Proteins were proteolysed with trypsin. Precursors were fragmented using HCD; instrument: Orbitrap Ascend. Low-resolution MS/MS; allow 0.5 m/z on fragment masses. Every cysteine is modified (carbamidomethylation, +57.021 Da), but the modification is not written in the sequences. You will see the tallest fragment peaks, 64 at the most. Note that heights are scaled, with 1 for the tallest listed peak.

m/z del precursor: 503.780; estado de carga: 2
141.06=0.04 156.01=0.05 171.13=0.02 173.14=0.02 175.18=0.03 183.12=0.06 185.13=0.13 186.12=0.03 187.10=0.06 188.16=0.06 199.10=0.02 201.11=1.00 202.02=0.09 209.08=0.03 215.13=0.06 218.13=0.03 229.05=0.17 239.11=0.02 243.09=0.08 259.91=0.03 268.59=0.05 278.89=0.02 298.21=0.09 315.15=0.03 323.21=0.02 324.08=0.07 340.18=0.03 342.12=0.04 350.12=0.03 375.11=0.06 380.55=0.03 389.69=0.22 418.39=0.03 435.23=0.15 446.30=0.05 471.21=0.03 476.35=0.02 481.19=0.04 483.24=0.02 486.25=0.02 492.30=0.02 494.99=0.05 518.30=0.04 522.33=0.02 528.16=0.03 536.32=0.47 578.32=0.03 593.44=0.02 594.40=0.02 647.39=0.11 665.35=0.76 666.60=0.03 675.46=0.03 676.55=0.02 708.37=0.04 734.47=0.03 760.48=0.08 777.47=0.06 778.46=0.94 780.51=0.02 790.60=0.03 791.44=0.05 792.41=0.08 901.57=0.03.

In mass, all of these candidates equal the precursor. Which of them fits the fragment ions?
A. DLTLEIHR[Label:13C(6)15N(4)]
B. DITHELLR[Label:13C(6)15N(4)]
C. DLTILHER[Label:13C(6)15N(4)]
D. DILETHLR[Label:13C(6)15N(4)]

Option D: DILETHLR[Label:13C(6)15N(4)]. The number of matched b and y ions is 6 for A, 6 for B, 5 for C and 12 for D.

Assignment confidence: 0.99
Explained peaks:
201.11,a2
778.46,y6
665.35,y5
536.32,y4
389.69,y6++
229.05,b2
435.23,y3
185.13,y1
647.39,y5-H2O
298.21,y2
760.48,y6-H2O
518.30,y4-H2O
342.12,b3
471.21,b4